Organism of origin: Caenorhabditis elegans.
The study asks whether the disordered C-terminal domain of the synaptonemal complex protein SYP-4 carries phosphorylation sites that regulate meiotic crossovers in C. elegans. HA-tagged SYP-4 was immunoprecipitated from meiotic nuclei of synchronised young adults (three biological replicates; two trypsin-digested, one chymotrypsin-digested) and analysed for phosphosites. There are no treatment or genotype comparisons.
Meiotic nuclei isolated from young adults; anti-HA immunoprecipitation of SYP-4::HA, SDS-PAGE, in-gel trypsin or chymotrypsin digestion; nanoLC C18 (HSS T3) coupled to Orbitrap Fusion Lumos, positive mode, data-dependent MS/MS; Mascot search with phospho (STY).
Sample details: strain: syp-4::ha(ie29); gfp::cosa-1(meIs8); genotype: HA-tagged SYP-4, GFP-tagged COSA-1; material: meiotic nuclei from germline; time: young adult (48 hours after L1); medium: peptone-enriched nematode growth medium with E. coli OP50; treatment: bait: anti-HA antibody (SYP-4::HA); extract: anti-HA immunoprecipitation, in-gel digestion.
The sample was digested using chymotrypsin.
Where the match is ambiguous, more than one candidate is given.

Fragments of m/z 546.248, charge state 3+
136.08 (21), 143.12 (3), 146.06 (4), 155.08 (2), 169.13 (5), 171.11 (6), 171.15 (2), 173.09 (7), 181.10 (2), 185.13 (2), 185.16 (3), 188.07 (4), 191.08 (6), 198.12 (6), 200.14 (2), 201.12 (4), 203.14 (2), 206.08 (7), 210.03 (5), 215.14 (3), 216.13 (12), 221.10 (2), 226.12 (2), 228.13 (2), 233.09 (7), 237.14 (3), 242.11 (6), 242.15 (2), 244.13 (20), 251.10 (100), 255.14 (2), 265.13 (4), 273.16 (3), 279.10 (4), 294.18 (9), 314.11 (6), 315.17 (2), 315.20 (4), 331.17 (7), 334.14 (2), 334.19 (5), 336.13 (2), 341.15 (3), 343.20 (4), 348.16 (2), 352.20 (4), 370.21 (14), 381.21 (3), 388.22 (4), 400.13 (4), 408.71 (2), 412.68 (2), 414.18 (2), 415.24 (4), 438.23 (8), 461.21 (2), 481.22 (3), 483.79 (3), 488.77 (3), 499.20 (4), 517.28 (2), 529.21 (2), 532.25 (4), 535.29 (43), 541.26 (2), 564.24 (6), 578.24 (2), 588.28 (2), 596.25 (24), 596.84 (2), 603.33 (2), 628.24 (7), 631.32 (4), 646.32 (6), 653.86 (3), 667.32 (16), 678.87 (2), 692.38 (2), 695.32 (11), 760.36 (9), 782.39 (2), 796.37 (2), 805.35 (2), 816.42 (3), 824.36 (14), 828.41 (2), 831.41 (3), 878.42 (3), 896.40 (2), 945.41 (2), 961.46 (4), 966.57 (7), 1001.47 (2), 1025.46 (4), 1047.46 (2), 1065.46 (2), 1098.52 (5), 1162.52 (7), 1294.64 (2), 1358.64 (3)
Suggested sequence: DYPVHM[+15.9949]DVEPGSKF (prob. 99%)
PTMs: oxidation on M6
Calculated mass: 1635.7239 Da
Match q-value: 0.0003
Source protein: Protein BCCIP homolog (ZK1127.4, Q23402)
Organism: Caenorhabditis elegans
Stretches of unproven order: D1-Y2, P3-V4, D7-E9, K13-F14
Ions assigned:
251.10,a(2)
535.29,y(5)
596.25,internal PVHM[+15.9949]D
136.08,Imm-Y
370.21,internal PGSK
695.32,b(6)-64
294.18,y(2)
438.23,y(4)
1162.52,y(10)
646.32,y(6)-18
242.11,internal PGS
334.19,internal PVH
1098.52,y(10)-64
400.13,internal HM[+15.9949]D
961.46,y(9)-64
499.20,internal VHM[+15.9949]D
1025.46,y(9)
279.10,b(2)
273.16,internal GSK
1358.64,y(12)
381.21,y(3)
481.22,internal PVHM[+15.9949]
878.42,y(8)
1294.64,y(12)-64
255.14,internal GSK-18
517.28,y(5)-18